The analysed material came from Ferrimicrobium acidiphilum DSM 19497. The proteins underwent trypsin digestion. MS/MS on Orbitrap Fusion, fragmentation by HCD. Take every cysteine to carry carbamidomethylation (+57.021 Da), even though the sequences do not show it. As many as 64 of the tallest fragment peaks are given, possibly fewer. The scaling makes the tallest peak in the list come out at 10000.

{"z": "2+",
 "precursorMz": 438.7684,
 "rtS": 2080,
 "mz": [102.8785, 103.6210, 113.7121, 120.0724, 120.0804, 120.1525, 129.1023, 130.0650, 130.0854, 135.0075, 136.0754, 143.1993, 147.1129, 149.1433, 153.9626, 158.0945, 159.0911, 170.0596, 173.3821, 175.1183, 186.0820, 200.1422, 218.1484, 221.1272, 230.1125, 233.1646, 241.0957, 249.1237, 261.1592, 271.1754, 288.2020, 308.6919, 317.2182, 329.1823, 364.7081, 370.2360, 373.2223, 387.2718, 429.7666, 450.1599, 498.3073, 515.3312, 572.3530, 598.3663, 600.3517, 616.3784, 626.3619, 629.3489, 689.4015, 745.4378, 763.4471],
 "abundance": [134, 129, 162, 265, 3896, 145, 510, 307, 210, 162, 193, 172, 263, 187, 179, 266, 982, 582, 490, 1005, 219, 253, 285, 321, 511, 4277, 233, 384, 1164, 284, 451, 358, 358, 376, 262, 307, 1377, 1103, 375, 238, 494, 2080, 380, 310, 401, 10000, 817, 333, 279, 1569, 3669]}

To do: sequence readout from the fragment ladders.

Taking the precursor at m/z 438.7684 with its charge of 2+, we get a neutral mass of 875.522 Da.

y ladder, starting at 19.018 for water plus a proton, read from the C-terminus:
y1 175.1183: +156.1005 = R
y2 288.2020: +113.0837 = L/I
y3 387.2718: +99.0698 = V
y4 515.3312: +128.0594 = Q
y5 616.3784: +101.0472 = T
y6 763.4471: +147.0687 = F
Spacing between the final y ion and MH+: 113.08 = L/I

Result: LFTQVLR, 875.523 Da (calculated). Telling L from I takes more than these masses.

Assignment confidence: 0.99
Fragment assignments: 616.3784 [y5], 233.1646 [a2], 120.0804 [immonium F], 763.4471 [y6], 515.3312 [y4], 745.4378 [y6-18], 373.2223 [y6-18^2+], 261.1592 [b2], 387.2718 [y3], 175.1183 [y1], 230.1125 [internal TQ], 498.3073 [y4-17], 288.2020 [y2], 249.1237 [internal FT], 329.1823 [internal TQV], 429.7666 [p-18^2+], 308.6919 [y5^2+], 221.1272 [internal FT-28], 598.3663 [y5-18], 271.1754 [y2-17], 158.0945 [y1-17]